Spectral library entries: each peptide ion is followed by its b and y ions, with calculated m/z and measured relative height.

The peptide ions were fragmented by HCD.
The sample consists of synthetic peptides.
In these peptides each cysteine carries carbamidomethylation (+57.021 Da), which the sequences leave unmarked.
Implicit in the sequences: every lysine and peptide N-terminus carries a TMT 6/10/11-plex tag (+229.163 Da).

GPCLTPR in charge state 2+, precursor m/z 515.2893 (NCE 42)
175.1190: 65.0 <y1>
272.1717: 49.0 <y2>
287.1917: 44.0 <b1>
372.1971: 3.0 <y6^2>
373.2194: 9.0 <y3>
384.2444: 5.0 <b2>
486.3035: 9.0 <y4>
544.2751: 100.0 <b3>
646.3341: 8.0 <y5>
657.3591: 62.0 <b4>
743.3868: 21.0 <y6>
758.4068: 36.0 <b5>

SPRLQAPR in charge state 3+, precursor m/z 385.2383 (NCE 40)
136.5895: 3.0 <y2^2>
172.1080: 4.0 <y3^2>
175.1190: 100.0 <y1>
272.1717: 37.0 <y2>
285.6817: 35.0 <b3^2>
317.2022: 99.0 <b1>
342.2237: 8.0 <b4^2>
343.2088: 37.0 <y3>
370.7299: 2.0 <y6^2>
406.2530: 31.0 <b5^2>
419.2563: 26.0 <y7^2>
441.7716: 6.0 <b6^2>
471.2674: 39.0 <y4>
584.3515: 39.0 <y5>

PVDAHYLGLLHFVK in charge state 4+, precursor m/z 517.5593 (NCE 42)
375.2108: 94.0 <b5^2>
376.2757: 67.0 <y1>
380.2394: 21.0 <y4^2>
426.2914: 9.0 <b2>
436.7814: 1.0 <y5^2>
456.7425: 50.0 <b6^2>
475.3441: 83.0 <y2>
513.2845: 15.0 <b7^2>
521.8342: 5.0 <y7^2>
541.3184: 100.0 <b3>
541.7952: 87.0 <b8^2>
578.3762: 4.0 <y8^2>
598.3373: 12.0 <b9^2>
612.3555: 72.0 <b4>
622.4125: 70.0 <y3>
654.8793: 1.0 <b10^2>
659.9079: 3.0 <y9^2>
749.4144: 19.0 <b5>
759.4715: 16.0 <y4>
872.5555: 3.0 <y5>
912.4777: 2.0 <b6>
1082.5833: 2.0 <b8>

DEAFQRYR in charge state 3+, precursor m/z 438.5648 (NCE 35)
175.1190: 74.0 <y1>
247.6453: 7.0 <y3^2>
311.6746: 11.0 <y4^2>
338.1823: 40.0 <y2>
345.1971: 63.0 <b1>
385.2088: 11.0 <y5^2>
420.7274: 95.0 <y6^2>
474.2397: 100.0 <b2>
485.2487: 84.0 <y7^2>
488.7561: 28.0 <b6^2>
494.2834: 2.0 <y3>
545.2769: 87.0 <b3>
570.2878: 11.0 <b7^2>
622.3420: 2.0 <y4>
692.3453: 15.0 <b4>
769.4104: 1.0 <y5>
820.4039: 3.0 <b5>

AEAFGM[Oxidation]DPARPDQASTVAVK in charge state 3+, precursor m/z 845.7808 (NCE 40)
301.2073: 51.9 <b1>
376.2757: 98.7 <y1>
430.2499: 94.9 <b2>
475.3441: 36.7 <y2>
501.2870: 73.4 <b3>
546.3813: 51.9 <y3>
645.4497: 20.3 <y4>
648.3555: 36.7 <b4>
700.9066: 2.5 <y11^2>
705.3769: 36.7 <b5>
746.4974: 15.2 <y5>
752.3586: 6.3 <b12^2>
784.9515: 100.0 <y13^2>
833.5294: 19.0 <y6>
852.4123: 5.1 <b6>
967.4393: 11.4 <b7>
1032.6251: 22.8 <y8>
1147.6520: 5.1 <y9>
1244.7048: 20.3 <y10>

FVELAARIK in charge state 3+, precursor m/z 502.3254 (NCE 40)
323.2341: 3.0 <y3^2>
358.7527: 3.0 <y4^2>
376.2757: 99.0 <y1>
377.2386: 35.0 <b1>
394.2712: 6.0 <y5^2>
450.8132: 48.0 <y6^2>
476.3070: 37.0 <b2>
489.3598: 59.0 <y2>
508.8082: 28.0 <b7^2>
515.3345: 13.0 <y7^2>
564.8687: 35.0 <y8^2>
605.3496: 100.0 <b3>
716.4980: 3.0 <y4>
718.4337: 46.0 <b4>
787.5352: 5.0 <y5>
789.4708: 28.0 <b5>
860.5079: 11.0 <b6>
900.6192: 5.0 <y6>
1029.6617: 8.0 <y7>
1128.7302: 3.0 <y8>

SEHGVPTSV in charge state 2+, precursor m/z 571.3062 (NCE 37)
118.0863: 2.0 <y1>
205.1183: 17.0 <y2>
306.1660: 12.0 <y3>
317.2022: 4.0 <b1>
320.6662: 90.0 <b4^2>
370.2004: 40.0 <b5^2>
403.2187: 54.0 <y4>
418.7268: 3.0 <b6^2>
446.2448: 18.0 <b2>
469.2507: 3.0 <b7^2>
583.3038: 18.0 <b3>
640.3252: 100.0 <b4>
739.3936: 89.0 <b5>

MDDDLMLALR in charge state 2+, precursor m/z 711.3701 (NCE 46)
175.1190: 63.0 <y1>
288.2030: 8.0 <y2>
359.2401: 9.0 <y3>
361.2107: 8.0 <b1>
472.3242: 9.0 <y4>
476.2376: 12.0 <b2>
591.2646: 20.0 <b3>
603.3647: 3.0 <y5>
706.2915: 100.0 <b4>
716.4487: 27.0 <y6>
819.3756: 52.0 <b5>
831.4757: 12.0 <y7>
946.5026: 6.0 <y8>
950.4161: 23.0 <b6>
1061.5295: 2.0 <y9>
1063.5001: 3.0 <b7>

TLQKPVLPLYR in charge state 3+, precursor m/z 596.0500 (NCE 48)
175.1190: 100.0 <y1>
331.2179: 58.0 <b1>
338.1823: 18.0 <y2>
444.3019: 38.0 <b2>
465.3128: 98.0 <b4^2>
513.8392: 11.0 <b5^2>
548.3191: 39.0 <y4>
563.3734: 57.0 <b6^2>
572.3605: 39.0 <b3>
619.9155: 18.0 <b7^2>
661.4032: 11.0 <y5>
760.4716: 6.0 <y6>
857.5244: 42.0 <y7>

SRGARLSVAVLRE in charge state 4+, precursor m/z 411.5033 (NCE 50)
148.0604: 17.8 <y1>
237.1553: 28.9 <b2^2>
265.6660: 17.8 <b3^2>
290.8539: 13.3 <b6^3>
301.1846: 28.9 <b4^2>
304.1616: 40.0 <y2>
317.2022: 33.3 <b1>
319.8646: 40.0 <b7^3>
348.2171: 8.9 <y9^3>
352.8874: 24.4 <b8^3>
376.5664: 13.3 <b9^3>
379.2352: 24.4 <b5^2>
387.2294: 6.7 <y7^2>
417.2456: 100.0 <y3>
435.7772: 20.0 <b6^2>
473.3033: 13.3 <b2>
479.2932: 40.0 <b7^2>
516.3140: 62.2 <y4>
521.8220: 15.6 <y9^2>
528.8274: 46.7 <b8^2>
530.3248: 8.9 <b3>
564.3459: 17.8 <b9^2>
587.3511: 75.5 <y5>
601.3619: 51.1 <b4>
670.4222: 8.9 <b11^2>
686.4196: 11.1 <y6>
757.4630: 13.3 <b5>
773.4516: 11.1 <y7>
886.5356: 6.7 <y8>

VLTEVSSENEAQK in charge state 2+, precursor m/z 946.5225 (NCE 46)
329.2386: 100.0 <b1>
376.2757: 29.0 <y1>
442.3227: 54.0 <b2>
504.3343: 14.0 <y2>
543.3704: 34.0 <b3>
575.3714: 14.0 <y3>
672.4130: 47.0 <b4>
704.4140: 3.0 <y4>
771.4814: 12.0 <b5>
818.4570: 3.0 <y5>
858.5134: 6.0 <b6>
945.5454: 1.0 <b7>
1074.5880: 2.0 <b8>
1188.6310: 1.0 <b9>

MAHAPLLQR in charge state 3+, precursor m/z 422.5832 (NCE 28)
175.1190: 29.0 <y1>
285.1570: 100.0 <b3^2>
303.1775: 3.0 <y2>
313.7029: 57.0 <y5^2>
320.6756: 22.0 <b4^2>
349.2214: 5.0 <y6^2>
361.2107: 2.0 <b1>
369.2019: 3.0 <b5^2>
416.2616: 21.0 <y3>
417.7509: 1.0 <y7^2>
425.7440: 4.0 <b6^2>
432.2478: 33.0 <b2>
529.3456: 16.0 <y4>
546.3153: 2.0 <b8^2>
569.3067: 29.0 <b3>
626.3984: 81.0 <y5>
640.3438: 19.0 <b4>
697.4355: 8.0 <y6>

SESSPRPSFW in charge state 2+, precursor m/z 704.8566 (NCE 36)
205.0972: 28.0 <y1>
317.2022: 24.0 <b1>
352.1656: 33.0 <y2>
437.2350: 67.0 <b6^2>
439.1976: 3.0 <y3>
446.2448: 41.0 <b2>
485.7614: 4.0 <b7^2>
529.2774: 15.0 <b8^2>
533.2769: 33.0 <b3>
536.2504: 39.0 <y4>
602.8116: 24.0 <b9^2>
620.3089: 100.0 <b4>
692.3515: 2.0 <y5>
717.3616: 7.0 <b5>
789.4042: 27.0 <y6>
873.4628: 5.0 <b6>
876.4363: 11.0 <y7>
963.4683: 35.0 <y8>
1092.5109: 16.0 <y9>

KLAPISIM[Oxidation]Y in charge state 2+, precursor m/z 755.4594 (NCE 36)
182.0812: 2.0 <y1>
329.1166: 17.0 <y2>
434.8047: 12.0 <b4^2>
442.2006: 1.0 <y3>
491.3467: 38.0 <b5^2>
534.8627: 100.0 <b6^2>
587.4281: 19.0 <b1>
591.4047: 25.0 <b7^2>
664.9224: 7.0 <b8^2>
700.5121: 16.0 <b2>
739.3695: 2.0 <y6>
771.5493: 35.0 <b3>
868.6021: 3.0 <b4>
981.6861: 12.0 <b5>
1068.7181: 19.0 <b6>
1181.8022: 4.0 <b7>